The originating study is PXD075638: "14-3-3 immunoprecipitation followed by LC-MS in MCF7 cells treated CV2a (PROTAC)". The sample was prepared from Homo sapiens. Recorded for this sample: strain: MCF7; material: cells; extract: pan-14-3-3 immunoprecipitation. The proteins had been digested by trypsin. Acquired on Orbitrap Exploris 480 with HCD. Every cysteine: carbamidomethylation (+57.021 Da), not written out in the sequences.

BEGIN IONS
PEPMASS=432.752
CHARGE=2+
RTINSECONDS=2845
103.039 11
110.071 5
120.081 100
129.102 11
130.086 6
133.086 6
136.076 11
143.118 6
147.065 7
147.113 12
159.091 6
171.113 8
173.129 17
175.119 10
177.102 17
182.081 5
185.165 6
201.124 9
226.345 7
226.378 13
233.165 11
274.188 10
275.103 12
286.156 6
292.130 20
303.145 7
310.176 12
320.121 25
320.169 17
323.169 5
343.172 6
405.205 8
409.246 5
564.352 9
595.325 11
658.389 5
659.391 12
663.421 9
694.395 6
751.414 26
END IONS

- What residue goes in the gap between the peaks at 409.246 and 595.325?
  The interval measures 186.079 and matches tryptophan (W), residue mass 186.079.

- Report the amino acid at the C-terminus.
  Lysine, K.

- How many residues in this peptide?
  Its length is 7 residues.

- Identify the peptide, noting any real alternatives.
  LGVWVYK (prob. 99%)

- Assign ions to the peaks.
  {"y1-H2O": 129.102, "y1-NH3": 130.086, "imm Y": 136.076, "a2": 143.118, "y1": 147.113, "imm W": 159.091, "b2": 171.113, "y2": 310.176, "y3": 409.246, "y4": 595.325, "y5": 694.395, "y6": 751.414}

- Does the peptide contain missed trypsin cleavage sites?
  No site was missed.

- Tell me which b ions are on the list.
  b2.